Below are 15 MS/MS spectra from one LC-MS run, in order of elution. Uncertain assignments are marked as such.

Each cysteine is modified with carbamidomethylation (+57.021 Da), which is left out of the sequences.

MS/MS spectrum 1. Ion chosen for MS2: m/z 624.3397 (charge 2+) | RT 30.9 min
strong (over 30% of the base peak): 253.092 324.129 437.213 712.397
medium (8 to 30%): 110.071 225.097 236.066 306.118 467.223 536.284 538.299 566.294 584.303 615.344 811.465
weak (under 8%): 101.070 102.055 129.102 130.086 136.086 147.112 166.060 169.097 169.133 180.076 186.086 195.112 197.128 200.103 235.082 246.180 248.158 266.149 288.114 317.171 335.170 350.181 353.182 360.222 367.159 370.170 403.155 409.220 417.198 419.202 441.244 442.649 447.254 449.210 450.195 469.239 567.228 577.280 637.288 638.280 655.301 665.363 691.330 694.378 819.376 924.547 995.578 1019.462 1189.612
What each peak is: 147.112: y1; 246.180: y2; 360.222: y3; 447.254: y4; 615.344: y6; 712.397: y7; 811.465: y8; 924.547: y9; 995.578: y10; 253.092: b2; 324.129: b3; 437.213: b4; 536.284: b5; 317.171: b6^2; 129.102: y1-18; 130.086: y1-17; 235.082: b2-18; 306.118: b3-18; 419.202: b4-18; 225.097: a2; 409.220: a4; 169.097: internal PA; 169.133: internal VP-28; 195.112: internal PP; 197.128: internal VP; 266.149: internal PPA; 353.182: internal PPAS; 370.170: internal PASN; 467.223: internal PPASN; 469.239: internal PASNV; 566.294: internal PPASNV; 110.071: immonium H
Candidate peptides:
1) DHAIVPPASNVK (99%)
Calculated monoisotopic mass: 1246.6670 Da

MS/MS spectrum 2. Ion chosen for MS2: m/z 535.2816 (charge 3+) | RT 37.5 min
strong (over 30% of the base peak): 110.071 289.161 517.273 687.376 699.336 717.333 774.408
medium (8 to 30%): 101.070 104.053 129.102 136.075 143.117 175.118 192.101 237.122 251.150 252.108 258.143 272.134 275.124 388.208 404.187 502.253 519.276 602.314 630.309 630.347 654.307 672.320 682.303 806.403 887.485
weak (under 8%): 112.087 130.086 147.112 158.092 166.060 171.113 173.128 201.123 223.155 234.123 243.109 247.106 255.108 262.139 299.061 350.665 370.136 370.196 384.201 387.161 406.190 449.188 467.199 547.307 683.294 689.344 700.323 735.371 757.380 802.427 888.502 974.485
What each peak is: 175.118: y1; 289.161: y2; 404.187: y3; 517.273: y4; 687.376: y6; 774.408: y7; 887.485: y8; 251.150: b2; 388.208: b3; 502.253: b4; 630.309: b5; 717.333: b6; 974.485: b9; 158.092: y1-17; 272.134: y2-17; 387.161: y3-17; 757.380: y7-17; 370.196: b3-18; 699.336: b6-18; 350.665: b6-17^2; 223.155: a2; 602.314: a5; 689.344: a6; 143.117: internal GL-28; 171.113: internal GL; 173.128: internal SL-28; 201.123: internal SL; 243.109: internal NQ; 252.108: internal HN; 258.143: internal LSG; 275.124: internal HH; 467.199: internal HNQS; 101.070: immonium Q; 110.071: immonium H; 112.087: immonium R-17
Candidate peptides:
1) LHHNQSLSGLLDNR (99%)
Calculated monoisotopic mass: 1602.8227 Da

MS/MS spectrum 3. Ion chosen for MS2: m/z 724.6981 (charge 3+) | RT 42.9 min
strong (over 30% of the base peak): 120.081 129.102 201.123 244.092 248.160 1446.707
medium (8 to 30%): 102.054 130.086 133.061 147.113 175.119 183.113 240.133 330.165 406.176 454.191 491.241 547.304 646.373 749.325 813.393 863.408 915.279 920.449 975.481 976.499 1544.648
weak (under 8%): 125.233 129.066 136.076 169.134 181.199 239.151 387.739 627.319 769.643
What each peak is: 147.113: y1; 248.160: y2; 547.304: y5; 646.373: y6; 387.739: y7^2; 920.449: b9; 813.393: b15^2; 129.102: y1-18; 130.086: y1-17; 201.123: y4-17^2; 239.151: b2-18; 240.133: b2-17; 120.081: b2-18^2; 102.054: immonium E
Candidate peptides:
1) KQATSFGAEFESDKVEAVTK (90%)
Calculated monoisotopic mass: 2171.0746 Da

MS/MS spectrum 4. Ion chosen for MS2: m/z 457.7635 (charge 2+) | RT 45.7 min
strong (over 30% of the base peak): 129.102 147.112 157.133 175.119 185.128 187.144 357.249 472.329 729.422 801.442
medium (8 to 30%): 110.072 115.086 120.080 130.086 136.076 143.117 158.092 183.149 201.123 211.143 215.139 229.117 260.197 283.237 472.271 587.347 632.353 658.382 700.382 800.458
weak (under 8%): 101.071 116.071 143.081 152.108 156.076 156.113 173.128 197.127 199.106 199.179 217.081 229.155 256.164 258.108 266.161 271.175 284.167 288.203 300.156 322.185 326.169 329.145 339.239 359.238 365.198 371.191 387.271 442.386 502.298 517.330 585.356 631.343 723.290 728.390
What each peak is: 147.112: y1; 260.197: y2; 357.249: y3; 472.271: y4; 585.356: y5; 700.382: y6; 801.442: y7; 215.139: b2; 129.102: y1-18; 130.086: y1-17; 339.239: y3-18; 197.127: b2-18; 187.144: a2; 326.169: internal IDP
Candidate peptides:
1) ITDIDPLK (99%)
Calculated monoisotopic mass: 913.5120 Da

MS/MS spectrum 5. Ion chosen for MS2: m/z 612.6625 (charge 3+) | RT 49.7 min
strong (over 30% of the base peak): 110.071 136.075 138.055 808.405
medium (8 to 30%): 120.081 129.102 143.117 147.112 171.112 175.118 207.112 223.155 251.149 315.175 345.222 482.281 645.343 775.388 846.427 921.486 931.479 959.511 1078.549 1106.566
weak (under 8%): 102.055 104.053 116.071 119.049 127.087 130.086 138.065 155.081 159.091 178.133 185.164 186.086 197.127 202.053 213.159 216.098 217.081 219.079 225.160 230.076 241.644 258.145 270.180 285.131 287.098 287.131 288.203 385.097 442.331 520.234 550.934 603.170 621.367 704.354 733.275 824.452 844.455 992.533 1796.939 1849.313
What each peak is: 175.118: y1; 345.222: y3; 844.455: y8; 931.479: y9; 1078.549: y10; 251.149: b2; 621.367: b6; 992.533: b9; 223.155: a2; 216.098: internal SGA; 258.145: internal TGV; 102.055: immonium E; 110.071: immonium H; 120.081: immonium F
Candidate peptides:
1) HILTGVHFSGAELEAVR (90%)
Calculated monoisotopic mass: 1834.9690 Da

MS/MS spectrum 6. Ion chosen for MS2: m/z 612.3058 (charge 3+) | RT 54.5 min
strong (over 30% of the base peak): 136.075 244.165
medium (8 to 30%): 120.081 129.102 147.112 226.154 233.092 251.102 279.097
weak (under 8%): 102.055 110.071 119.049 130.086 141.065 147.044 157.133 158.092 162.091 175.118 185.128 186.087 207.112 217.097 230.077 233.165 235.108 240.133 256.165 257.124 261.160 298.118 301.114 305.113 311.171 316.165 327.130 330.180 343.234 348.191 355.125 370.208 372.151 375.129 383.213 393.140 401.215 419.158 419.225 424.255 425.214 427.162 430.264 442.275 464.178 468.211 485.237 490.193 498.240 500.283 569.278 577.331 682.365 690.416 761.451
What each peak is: 175.118: y1; 383.213: y3; 498.240: y4; 569.278: y5; 682.365: y6; 298.118: b2; 427.162: b3; 158.092: y1-17; 102.055: immonium E; 110.071: immonium H
Candidate peptides:
1) [Gln->pyro-Glu]-QWEVEKEQLIADAHR (90%)
Calculated monoisotopic mass: 1833.9010 Da
Probable second peptide in the scan: YDNAALFSVPK [z=2] - 147.112: y1; 244.165: y2; 279.097: b2; 343.234: y3; 393.140: b3; 430.264: y4; 464.178: b4; 577.331: y5; 690.416: y6; 761.451: y7

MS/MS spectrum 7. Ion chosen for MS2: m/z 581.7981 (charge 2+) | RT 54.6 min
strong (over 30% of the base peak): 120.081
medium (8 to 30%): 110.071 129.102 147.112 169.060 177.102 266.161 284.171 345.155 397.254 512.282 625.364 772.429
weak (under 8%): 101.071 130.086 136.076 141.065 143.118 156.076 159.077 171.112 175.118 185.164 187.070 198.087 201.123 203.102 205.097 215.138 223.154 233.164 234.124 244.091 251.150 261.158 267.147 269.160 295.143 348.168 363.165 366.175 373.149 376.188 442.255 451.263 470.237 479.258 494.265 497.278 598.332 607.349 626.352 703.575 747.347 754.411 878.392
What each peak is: 147.112: y1; 284.171: y2; 397.254: y3; 512.282: y4; 625.364: y5; 772.429: y6; 187.070: b2; 244.091: b3; 129.102: y1-18; 130.086: y1-17; 266.161: y2-18; 267.147: y2-17; 494.265: y4-18; 607.349: y5-18; 169.060: b2-18; 373.149: b4-18; 159.077: a2; 177.102: internal GF-28; 205.097: internal GF; 223.154: internal LH-28; 233.164: internal FL-28; 251.150: internal LH; 261.158: internal FL; 295.143: internal FF; 366.175: internal DLH; 376.188: internal FLD; 479.258: internal LDLH; 110.071: immonium H; 120.081: immonium F
Candidate peptides:
1) EGGFFLDLHK (99%)
Calculated monoisotopic mass: 1161.5819 Da

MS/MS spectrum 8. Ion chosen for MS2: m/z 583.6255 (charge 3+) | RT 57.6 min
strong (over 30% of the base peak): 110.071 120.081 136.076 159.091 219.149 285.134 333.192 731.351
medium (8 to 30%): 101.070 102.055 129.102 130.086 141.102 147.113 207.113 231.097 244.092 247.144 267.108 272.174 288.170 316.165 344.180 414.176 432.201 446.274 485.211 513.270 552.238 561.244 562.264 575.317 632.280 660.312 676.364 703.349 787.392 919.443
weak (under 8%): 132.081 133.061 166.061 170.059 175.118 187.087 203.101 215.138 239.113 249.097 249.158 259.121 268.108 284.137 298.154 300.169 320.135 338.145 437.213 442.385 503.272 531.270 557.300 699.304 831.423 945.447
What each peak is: 147.113: y1; 333.192: y2; 446.274: y3; 575.317: y4; 676.364: y5; 919.443: y7; 247.144: b2; 531.270: b4; 660.312: b5; 731.351: b6; 945.447: b8; 129.102: y1-18; 130.086: y1-17; 316.165: y2-17; 787.392: y6-17; 219.149: a2; 503.272: a4; 203.101: internal TE-28; 231.097: internal TE; 239.113: internal HE-28; 244.092: internal DQ; 249.097: internal HE-18; 267.108: internal HE; 272.174: internal LW-28; 285.134: internal FH; 300.169: internal LW; 320.135: internal HEA-18; 338.145: internal HEA; 344.180: internal TEL; 414.176: internal FHE; 432.201: internal FFH; 437.213: internal HEAV; 485.211: internal FHEA; 561.244: internal FFHE; 101.070: immonium Q; 102.055: immonium E; 110.071: immonium H; 120.081: immonium F; 159.091: immonium W
Candidate peptides:
1) VFFHEAVDQTELWK (99%)
Calculated monoisotopic mass: 1747.8570 Da

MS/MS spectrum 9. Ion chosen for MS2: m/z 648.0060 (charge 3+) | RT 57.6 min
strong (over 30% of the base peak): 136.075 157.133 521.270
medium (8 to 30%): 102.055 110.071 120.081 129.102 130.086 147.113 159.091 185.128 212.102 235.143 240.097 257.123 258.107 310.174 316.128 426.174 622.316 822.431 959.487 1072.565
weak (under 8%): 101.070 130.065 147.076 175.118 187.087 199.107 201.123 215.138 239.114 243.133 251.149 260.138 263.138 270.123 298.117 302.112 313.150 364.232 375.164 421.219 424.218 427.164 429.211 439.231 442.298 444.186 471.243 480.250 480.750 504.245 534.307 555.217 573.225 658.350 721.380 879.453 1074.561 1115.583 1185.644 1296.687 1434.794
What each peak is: 147.113: y1; 310.174: y2; 424.218: y3; 521.270: y4; 622.316: y5; 721.380: y6; 822.431: y7; 959.487: y8; 480.250: y8^2; 1072.565: y9; 1185.644: y10; 879.453: y14^2; 185.128: b2; 129.102: y1-18; 130.086: y1-17; 147.076: y2-17^2; 504.245: y4-17; 471.243: y8-18^2; 1296.687: y11-18; 157.133: a2; 199.107: internal TP; 201.123: internal TV; 212.102: internal PN; 215.138: internal IE-28; 239.114: internal HT; 240.097: internal EQ-18; 243.133: internal IE; 251.149: internal IH; 258.107: internal EQ; 298.117: internal WE-18; 313.150: internal TPN; 316.128: internal WE; 364.232: internal IIH; 375.164: internal PNY; 426.174: internal EQW-18; 429.211: internal WEI; 439.231: internal HTVT; 444.186: internal EQW; 573.225: internal EQWE; 101.070: immonium Q; 102.055: immonium E; 110.071: immonium H; 136.075: immonium Y; 159.091: immonium W
Candidate peptides:
1) AIEQWEIIHTVTPNYK (99%)
Calculated monoisotopic mass: 1940.9996 Da

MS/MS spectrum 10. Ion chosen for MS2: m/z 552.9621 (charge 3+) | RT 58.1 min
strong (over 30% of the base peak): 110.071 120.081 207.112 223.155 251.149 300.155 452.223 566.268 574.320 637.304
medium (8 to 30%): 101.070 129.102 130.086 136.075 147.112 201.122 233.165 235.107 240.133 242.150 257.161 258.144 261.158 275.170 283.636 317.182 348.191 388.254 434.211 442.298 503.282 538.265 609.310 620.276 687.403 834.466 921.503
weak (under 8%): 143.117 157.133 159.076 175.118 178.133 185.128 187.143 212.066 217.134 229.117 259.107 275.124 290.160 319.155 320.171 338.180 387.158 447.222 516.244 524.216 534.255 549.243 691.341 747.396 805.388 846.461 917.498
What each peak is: 147.112: y1; 275.170: y2; 388.254: y3; 503.282: y4; 574.320: y5; 687.403: y6; 834.466: y7; 921.503: y8; 251.149: b2; 338.180: b3; 452.223: b4; 566.268: b5; 283.636: b5^2; 637.304: b6; 319.155: b6^2; 129.102: y1-18; 130.086: y1-17; 257.161: y2-18; 258.144: y2-17; 320.171: b3-18; 434.211: b4-18; 549.243: b5-17; 275.124: b5-17^2; 620.276: b6-17; 805.388: b8-18; 223.155: a2; 609.310: a6; 157.133: internal LA-28; 185.128: internal LA; 201.122: internal IS; 207.112: internal SF-28; 229.117: internal DL; 233.165: internal FL-28; 235.107: internal SF; 242.150: internal LQ; 261.158: internal FL; 300.155: internal LAD; 348.191: internal SFL; 387.158: internal SNNA; 447.222: internal FLAD; 101.070: immonium Q; 110.071: immonium H; 120.081: immonium F
Candidate peptides:
1) HISNNAVSFLADLQK (99%)
Calculated monoisotopic mass: 1655.8631 Da

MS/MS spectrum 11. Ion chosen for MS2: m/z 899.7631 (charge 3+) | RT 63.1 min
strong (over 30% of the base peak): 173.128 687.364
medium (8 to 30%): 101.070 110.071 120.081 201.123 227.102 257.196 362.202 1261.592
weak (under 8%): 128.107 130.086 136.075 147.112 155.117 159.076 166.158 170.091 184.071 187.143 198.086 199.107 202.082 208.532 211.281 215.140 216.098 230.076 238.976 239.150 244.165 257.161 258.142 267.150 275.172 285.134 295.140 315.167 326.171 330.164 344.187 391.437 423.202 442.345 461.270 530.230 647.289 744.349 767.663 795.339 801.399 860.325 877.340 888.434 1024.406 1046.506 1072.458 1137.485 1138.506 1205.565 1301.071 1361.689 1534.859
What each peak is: 147.112: y1; 275.172: y2; 362.202: y3; 461.270: y4; 687.364: y6; 344.187: y6^2; 801.399: y7; 888.434: y8; 1046.506: y10; 1261.592: y13; 201.123: b2; 315.167: b3; 130.086: y1-17; 257.161: y2-18; 258.142: y2-17; 530.230: b9-18^2; 173.128: a2; 159.076: internal GT; 184.071: internal SN-18; 198.086: internal SQ-18; 199.107: internal PE-28; 202.082: internal SN; 216.098: internal SQ; 227.102: internal PE; 230.076: internal ND; 285.134: internal FH; 326.171: internal PEV; 101.070: immonium Q; 110.071: immonium H; 120.081: immonium F
Candidate peptides:
1) TVNDFDTFHFIVGGTGTSNPEVSQK (90%)
Calculated monoisotopic mass: 2696.2718 Da

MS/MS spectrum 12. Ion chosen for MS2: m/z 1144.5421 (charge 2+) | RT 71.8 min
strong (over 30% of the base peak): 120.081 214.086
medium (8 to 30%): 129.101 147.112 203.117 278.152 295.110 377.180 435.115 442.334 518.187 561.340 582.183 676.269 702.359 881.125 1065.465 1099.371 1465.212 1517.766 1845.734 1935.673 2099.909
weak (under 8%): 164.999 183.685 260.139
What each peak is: 147.112: y1; 278.152: y2; 561.340: y5; 295.110: b2; 582.183: b5; 129.101: y1-18; 260.139: y2-18; 518.187: b5-64; 435.115: internal M[Oxidation]DGD; 120.081: immonium F
Candidate peptides:
1) FM[Oxidation]DGDPSGYVLMNQGVIAVMK (90%)
Calculated monoisotopic mass: 2287.0687 Da

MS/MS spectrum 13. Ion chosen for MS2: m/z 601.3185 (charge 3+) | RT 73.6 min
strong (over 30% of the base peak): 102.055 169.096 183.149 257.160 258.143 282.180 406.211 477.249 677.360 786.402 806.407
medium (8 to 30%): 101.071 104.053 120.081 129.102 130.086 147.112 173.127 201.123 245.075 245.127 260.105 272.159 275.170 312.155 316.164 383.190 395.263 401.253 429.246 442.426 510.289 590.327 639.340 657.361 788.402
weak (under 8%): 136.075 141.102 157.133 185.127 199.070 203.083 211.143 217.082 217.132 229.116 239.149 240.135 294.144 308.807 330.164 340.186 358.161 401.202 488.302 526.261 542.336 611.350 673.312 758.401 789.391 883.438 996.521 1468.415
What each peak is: 147.112: y1; 275.170: y2; 406.211: y3; 477.249: y4; 590.327: y5; 677.360: y6; 806.407: y7; 245.127: b2; 316.164: b3; 429.246: b4; 542.336: b5; 657.361: b6; 786.402: b7; 883.438: b8; 996.521: b9; 129.102: y1-18; 130.086: y1-17; 257.160: y2-18; 258.143: y2-17; 788.402: y7-18; 789.391: y7-17; 639.340: b6-18; 217.132: a2; 401.253: a4; 758.401: a7; 141.102: internal PA-28; 157.133: internal AI-28; 169.096: internal PA; 173.127: internal SI-28; 183.149: internal PI-28; 185.127: internal AI; 199.070: internal ES-18; 201.123: internal SI; 203.083: internal AM; 211.143: internal PI; 217.082: internal ES; 229.116: internal LD; 245.075: internal DE; 260.105: internal MQ; 272.159: internal SIA; 282.180: internal PAI; 312.155: internal IES-18; 330.164: internal IES; 340.186: internal EPI; 358.161: internal LDE; 395.263: internal PAIL; 401.202: internal ESIA; 510.289: internal PAILD; 101.071: immonium Q; 102.055: immonium E; 104.053: immonium M; 120.081: immonium F
Candidate peptides:
1) FPAILDEPIESIAMQK (99%)
Calculated monoisotopic mass: 1800.9332 Da

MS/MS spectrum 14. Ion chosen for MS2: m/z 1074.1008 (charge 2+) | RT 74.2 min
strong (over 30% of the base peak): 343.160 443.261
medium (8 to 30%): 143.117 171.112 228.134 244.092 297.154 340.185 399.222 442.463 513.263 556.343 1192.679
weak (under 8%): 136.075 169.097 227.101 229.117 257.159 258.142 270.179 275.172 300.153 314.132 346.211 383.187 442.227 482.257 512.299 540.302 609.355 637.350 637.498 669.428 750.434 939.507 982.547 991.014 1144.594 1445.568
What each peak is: 275.172: y2; 346.211: y3; 443.261: y4; 556.343: y5; 669.428: y6; 982.547: y9; 1192.679: y11; 939.507: y17^2; 171.112: b2; 270.179: b3; 513.263: b5; 257.159: y2-18; 258.142: y2-17; 143.117: a2; 169.097: internal PA; 227.101: internal PE; 228.134: internal VQ; 229.117: internal DI; 244.092: internal QD; 297.154: internal PAQ; 314.132: internal DTP; 340.185: internal PEL; 343.160: internal VQD; 399.222: internal TPIS; 442.227: internal VVQD; 637.350: internal PISPEL
Candidate peptides:
1) AVVQDILDTPISPELLPAQK (99%)
Calculated monoisotopic mass: 2146.1885 Da

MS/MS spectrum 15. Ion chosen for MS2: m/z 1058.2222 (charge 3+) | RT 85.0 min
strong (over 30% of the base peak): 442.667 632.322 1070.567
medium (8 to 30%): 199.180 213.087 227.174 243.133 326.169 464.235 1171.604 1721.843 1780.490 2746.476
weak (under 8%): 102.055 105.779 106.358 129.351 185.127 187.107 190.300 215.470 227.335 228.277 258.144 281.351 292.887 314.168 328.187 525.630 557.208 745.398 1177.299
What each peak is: 464.235: y4; 632.322: y6; 745.398: y7; 1070.567: y10; 1171.604: y11; 227.174: b2; 258.144: y2-18; 199.180: a2; 185.127: internal AL; 213.087: internal PD; 243.133: internal LE; 314.168: internal ALE; 326.169: internal PDI; 328.187: internal LVD; 102.055: immonium E
Candidate peptides:
1) LLEYSNAVALELVDVESGVTPDILPASTEK (60%)
2) anything else (40%)

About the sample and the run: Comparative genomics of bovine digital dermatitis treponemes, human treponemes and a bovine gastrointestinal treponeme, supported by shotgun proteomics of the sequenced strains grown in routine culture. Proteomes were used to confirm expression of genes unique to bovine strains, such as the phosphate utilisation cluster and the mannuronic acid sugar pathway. Recorded for this sample: material: cell pellet. Peptides were produced with trypsin as the protease. Note that the instrument was Q Exactive.